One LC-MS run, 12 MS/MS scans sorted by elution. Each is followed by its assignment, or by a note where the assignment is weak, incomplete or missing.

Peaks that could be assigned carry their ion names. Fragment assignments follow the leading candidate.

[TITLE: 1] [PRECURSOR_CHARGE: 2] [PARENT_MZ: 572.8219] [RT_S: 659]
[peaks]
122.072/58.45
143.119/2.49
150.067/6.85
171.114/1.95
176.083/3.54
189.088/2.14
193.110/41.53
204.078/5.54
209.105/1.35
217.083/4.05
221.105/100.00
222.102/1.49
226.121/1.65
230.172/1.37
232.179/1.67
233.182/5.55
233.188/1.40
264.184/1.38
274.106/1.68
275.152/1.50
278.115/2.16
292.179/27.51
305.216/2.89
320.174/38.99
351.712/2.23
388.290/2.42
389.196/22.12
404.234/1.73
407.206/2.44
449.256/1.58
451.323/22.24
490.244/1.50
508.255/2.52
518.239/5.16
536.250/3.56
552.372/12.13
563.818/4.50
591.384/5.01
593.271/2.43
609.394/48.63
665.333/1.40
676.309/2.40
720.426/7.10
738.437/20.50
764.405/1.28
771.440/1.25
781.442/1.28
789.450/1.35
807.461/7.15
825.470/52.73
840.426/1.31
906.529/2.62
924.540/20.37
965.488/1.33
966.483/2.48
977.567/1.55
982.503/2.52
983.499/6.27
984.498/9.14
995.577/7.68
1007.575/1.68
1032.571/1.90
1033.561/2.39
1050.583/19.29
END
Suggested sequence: unknown

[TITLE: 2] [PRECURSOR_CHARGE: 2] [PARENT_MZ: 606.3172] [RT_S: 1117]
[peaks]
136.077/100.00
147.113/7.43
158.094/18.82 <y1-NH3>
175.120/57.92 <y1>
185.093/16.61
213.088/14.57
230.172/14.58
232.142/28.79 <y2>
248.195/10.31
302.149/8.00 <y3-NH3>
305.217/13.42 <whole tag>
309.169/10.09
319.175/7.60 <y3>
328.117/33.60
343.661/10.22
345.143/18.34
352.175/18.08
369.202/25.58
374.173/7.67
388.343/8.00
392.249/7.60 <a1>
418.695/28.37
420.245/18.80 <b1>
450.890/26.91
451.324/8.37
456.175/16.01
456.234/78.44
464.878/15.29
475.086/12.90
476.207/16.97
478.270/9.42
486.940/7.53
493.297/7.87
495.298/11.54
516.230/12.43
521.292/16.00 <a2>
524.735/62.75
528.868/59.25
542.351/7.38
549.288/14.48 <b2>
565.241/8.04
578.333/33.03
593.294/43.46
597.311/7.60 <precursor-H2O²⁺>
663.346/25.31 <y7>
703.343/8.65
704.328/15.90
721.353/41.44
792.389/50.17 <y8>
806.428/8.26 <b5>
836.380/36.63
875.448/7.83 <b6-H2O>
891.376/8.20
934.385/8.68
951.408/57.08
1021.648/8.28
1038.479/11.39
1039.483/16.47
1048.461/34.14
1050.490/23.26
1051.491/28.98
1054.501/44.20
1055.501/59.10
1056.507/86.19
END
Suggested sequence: [+304.2071]-DEIGSSSGR
How sure: probable
Runners-up: none in contention
Precursor error: +6.9 ppm

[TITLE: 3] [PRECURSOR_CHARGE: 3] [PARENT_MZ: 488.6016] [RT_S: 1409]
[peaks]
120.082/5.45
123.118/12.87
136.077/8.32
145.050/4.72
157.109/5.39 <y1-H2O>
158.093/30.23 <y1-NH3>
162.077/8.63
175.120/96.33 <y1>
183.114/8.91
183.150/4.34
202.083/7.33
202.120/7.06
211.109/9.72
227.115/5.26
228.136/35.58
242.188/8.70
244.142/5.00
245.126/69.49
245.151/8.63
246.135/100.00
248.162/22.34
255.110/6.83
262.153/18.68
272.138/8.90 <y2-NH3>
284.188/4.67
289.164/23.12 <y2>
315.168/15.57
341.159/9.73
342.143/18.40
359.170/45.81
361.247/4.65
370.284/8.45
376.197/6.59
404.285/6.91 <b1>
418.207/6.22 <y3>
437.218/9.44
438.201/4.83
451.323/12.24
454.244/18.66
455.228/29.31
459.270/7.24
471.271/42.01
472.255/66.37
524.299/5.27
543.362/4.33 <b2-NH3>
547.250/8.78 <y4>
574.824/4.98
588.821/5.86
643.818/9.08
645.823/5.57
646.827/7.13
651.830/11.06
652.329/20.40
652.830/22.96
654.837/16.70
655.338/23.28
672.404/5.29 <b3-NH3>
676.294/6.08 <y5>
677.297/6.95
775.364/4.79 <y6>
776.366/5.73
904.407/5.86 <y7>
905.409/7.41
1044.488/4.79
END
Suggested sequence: [+304.2071]-VREVEEENR
How sure: secure
Runners-up: none in contention
Precursor error: +8.8 ppm

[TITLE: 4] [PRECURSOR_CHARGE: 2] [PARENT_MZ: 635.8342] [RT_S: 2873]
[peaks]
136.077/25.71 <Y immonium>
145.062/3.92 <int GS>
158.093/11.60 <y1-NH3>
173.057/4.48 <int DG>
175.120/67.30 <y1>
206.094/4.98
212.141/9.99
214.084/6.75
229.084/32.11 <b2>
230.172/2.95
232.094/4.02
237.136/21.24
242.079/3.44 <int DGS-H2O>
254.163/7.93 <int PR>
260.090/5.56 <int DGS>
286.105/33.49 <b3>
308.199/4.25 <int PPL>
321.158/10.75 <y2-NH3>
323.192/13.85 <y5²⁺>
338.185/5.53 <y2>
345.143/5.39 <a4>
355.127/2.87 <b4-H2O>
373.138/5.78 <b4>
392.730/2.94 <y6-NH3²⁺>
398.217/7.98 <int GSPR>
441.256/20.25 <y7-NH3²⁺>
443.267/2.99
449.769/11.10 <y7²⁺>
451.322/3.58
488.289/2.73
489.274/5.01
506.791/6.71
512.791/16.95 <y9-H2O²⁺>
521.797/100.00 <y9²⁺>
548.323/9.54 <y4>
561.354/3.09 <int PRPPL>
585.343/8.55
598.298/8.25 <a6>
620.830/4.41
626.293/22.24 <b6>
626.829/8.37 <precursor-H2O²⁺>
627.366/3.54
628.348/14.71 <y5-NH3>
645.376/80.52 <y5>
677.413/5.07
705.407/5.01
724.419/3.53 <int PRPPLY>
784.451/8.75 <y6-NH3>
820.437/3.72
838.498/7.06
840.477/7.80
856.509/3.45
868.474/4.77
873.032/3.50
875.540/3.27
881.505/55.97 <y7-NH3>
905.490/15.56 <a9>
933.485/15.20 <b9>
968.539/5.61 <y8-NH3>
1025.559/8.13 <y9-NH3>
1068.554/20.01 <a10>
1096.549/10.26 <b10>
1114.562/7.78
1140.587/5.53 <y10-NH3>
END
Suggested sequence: [+42.0106]-ADGSPRPPLYR
How sure: probable
Runners-up: none in contention
Precursor error: +5.7 ppm

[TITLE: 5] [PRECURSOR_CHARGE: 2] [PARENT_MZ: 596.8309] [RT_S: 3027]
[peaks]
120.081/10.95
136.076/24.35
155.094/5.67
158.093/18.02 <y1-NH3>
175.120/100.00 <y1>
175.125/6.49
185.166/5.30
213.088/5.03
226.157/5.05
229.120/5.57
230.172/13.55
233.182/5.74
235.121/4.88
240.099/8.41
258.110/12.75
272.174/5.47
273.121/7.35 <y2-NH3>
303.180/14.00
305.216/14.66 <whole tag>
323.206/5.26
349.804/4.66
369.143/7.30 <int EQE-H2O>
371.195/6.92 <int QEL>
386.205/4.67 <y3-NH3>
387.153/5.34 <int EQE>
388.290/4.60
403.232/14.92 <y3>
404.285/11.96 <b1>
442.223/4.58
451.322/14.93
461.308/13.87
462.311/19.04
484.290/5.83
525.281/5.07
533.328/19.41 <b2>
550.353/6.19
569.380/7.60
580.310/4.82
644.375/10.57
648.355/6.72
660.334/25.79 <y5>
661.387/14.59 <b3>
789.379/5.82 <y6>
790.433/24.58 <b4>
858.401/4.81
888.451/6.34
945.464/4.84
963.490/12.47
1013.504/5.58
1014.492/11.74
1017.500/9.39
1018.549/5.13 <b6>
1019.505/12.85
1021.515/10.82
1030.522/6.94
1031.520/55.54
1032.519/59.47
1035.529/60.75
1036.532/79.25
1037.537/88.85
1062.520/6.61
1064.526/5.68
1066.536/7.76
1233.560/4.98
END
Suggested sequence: [+304.2071]-VEQELDR
How sure: favoured
Runners-up: none in contention

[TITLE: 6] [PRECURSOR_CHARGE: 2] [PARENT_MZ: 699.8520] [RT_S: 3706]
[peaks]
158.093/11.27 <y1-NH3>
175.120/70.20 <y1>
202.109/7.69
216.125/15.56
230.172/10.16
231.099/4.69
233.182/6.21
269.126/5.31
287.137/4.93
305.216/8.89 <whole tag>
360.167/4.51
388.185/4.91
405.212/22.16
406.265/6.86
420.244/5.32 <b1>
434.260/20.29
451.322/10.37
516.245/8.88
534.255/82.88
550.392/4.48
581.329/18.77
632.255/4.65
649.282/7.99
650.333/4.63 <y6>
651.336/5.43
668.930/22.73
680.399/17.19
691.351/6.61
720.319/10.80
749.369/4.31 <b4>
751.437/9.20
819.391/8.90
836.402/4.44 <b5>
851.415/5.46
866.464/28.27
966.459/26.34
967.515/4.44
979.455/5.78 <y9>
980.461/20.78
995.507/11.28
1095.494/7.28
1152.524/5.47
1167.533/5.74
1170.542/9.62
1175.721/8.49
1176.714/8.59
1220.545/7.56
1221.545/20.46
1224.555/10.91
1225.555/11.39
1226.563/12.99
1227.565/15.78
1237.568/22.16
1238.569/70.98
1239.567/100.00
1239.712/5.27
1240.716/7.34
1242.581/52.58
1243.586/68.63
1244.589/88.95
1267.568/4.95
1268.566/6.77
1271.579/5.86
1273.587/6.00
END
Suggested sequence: [+304.2071]-DEAESMSGLR
How sure: probable
Runners-up: none in contention
Precursor error: +8.1 ppm
Apparently also in the isolation window: [+304.2071]-EFVADETER (2+), giving y3 405.212, y4 534.255, b2 581.329, y5 649.282, b3 680.399, y6 720.319, b4 751.437, y7 819.391, b5 866.464, y8 966.459, b6 995.507

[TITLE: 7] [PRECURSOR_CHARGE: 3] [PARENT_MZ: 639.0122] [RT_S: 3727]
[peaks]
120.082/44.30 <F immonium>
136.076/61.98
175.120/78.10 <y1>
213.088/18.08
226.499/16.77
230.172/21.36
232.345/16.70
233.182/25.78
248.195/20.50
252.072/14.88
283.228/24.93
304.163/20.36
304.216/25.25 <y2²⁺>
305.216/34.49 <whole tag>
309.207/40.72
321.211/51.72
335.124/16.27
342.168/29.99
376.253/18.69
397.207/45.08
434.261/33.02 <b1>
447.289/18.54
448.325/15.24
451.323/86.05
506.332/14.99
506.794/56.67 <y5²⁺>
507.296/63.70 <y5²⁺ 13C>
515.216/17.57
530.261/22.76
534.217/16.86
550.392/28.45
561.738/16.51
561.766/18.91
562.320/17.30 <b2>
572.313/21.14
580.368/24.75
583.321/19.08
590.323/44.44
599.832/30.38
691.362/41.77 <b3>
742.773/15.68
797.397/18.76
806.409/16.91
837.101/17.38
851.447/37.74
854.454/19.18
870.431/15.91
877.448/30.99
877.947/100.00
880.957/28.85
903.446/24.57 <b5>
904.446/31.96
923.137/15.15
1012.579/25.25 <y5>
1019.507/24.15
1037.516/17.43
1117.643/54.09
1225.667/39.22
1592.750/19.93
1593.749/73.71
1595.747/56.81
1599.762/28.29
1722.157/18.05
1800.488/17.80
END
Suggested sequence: [+304.2071]-EQEPDFEEK[+304.2071]R
How sure: favoured
Runners-up: none in contention

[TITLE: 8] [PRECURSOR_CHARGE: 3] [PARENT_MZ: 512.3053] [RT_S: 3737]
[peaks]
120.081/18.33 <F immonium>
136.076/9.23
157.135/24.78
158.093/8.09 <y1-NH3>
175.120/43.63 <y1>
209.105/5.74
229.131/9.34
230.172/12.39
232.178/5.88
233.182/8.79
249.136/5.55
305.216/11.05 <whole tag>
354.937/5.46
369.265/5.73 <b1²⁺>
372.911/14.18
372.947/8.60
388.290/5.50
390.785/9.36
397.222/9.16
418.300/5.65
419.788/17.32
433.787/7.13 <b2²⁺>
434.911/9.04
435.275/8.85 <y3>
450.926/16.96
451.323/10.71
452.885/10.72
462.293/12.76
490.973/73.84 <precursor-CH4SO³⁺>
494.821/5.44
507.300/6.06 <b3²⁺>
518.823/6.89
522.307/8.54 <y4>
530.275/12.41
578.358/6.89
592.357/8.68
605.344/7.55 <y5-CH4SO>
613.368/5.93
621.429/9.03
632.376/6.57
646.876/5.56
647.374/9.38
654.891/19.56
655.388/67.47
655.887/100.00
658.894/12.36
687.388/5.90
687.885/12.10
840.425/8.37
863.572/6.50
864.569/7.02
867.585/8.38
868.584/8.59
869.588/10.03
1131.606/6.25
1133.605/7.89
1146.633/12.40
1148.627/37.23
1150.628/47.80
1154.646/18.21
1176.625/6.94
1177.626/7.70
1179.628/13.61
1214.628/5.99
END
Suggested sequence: [+304.2071]-K[+304.2071]EM[+15.9949]SFLR
How sure: favoured
Runners-up: none in contention

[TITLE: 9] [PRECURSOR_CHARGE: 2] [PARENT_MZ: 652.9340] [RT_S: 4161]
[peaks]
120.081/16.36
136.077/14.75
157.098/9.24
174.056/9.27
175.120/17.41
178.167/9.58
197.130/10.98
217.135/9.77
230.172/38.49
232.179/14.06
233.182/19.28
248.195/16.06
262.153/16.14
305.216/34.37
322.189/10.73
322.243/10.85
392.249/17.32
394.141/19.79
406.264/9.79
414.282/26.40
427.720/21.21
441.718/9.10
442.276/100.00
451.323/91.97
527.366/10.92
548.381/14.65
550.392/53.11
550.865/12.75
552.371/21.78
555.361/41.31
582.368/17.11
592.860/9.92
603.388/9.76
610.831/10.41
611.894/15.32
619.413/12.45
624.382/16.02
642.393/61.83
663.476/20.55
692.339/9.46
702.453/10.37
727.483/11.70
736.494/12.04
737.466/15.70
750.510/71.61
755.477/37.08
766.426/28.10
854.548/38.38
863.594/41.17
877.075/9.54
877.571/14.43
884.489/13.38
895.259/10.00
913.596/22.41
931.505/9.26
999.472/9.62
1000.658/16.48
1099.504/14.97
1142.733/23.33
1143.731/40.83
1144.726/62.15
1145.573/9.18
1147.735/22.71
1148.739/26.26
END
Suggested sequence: unidentified

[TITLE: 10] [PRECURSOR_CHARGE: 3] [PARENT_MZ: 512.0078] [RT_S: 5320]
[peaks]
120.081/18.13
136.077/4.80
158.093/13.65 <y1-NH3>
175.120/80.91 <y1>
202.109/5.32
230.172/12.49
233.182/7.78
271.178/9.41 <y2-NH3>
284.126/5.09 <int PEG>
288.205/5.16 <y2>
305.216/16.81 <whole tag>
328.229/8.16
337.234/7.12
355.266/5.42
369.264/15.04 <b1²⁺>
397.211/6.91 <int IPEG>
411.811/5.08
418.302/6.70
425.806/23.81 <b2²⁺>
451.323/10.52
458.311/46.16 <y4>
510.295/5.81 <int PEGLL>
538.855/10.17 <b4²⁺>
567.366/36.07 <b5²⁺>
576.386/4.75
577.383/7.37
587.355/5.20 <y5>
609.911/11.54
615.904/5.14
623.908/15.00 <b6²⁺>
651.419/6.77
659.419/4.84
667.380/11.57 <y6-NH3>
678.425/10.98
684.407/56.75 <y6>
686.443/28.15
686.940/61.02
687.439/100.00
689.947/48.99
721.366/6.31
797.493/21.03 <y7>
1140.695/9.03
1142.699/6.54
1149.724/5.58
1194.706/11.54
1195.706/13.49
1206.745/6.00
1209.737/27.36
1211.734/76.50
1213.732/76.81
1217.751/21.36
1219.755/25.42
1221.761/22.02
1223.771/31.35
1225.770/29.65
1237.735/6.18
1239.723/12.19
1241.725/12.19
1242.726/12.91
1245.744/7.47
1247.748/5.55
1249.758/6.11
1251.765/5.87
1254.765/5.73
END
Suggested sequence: [+304.2071]-K[+304.2071]IPEGLLR
How sure: secure
Runners-up: none in contention
Precursor error: +7.6 ppm

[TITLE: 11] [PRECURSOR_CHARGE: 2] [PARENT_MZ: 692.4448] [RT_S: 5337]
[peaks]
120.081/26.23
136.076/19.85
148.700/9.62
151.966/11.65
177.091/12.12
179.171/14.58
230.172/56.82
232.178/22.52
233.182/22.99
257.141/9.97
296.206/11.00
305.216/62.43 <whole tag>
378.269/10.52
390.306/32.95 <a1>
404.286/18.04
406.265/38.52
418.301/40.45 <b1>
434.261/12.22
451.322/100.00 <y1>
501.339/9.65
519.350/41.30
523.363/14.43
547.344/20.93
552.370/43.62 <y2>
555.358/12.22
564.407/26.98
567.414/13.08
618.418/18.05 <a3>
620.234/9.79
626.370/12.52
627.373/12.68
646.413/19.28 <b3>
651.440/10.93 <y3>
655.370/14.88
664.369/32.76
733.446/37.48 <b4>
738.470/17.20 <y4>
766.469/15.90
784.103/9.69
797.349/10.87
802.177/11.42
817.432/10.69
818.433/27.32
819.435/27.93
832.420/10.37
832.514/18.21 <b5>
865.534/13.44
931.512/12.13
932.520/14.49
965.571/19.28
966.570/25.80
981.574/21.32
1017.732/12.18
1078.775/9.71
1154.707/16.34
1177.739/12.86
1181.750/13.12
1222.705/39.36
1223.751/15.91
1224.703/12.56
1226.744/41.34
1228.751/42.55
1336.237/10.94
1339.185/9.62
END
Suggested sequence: [+304.2071]-LIDSVTK[+304.2071]
How sure: favoured
Runners-up: none in contention

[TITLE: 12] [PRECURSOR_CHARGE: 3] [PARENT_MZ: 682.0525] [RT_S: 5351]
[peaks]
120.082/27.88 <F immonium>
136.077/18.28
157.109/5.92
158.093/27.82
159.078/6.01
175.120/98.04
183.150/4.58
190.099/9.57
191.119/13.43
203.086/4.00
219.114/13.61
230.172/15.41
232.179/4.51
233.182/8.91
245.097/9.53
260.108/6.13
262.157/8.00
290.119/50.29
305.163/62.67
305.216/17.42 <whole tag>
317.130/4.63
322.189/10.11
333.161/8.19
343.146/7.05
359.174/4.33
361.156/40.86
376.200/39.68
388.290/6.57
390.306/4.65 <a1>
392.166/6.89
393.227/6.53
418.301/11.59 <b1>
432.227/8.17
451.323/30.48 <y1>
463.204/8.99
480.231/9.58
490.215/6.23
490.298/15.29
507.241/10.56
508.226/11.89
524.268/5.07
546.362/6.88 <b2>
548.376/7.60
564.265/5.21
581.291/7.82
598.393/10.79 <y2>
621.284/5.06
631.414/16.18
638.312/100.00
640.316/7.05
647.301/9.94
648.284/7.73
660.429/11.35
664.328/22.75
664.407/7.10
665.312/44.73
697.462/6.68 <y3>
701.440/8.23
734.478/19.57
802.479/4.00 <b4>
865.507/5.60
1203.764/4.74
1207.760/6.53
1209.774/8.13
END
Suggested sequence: [+304.2071]-LQQQFNM[+15.9949]HVFK[+304.2071]
How sure: favoured
Runners-up: none in contention

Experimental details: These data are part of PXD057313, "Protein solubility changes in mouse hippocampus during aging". The material is from Mus musculus. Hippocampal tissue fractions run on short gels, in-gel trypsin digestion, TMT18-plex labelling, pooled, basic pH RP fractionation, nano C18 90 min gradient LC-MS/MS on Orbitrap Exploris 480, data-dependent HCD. Peptides were produced with trypsin as the protease. The instrument in this experiment was Orbitrap Exploris 480; ions were fragmented by HCD.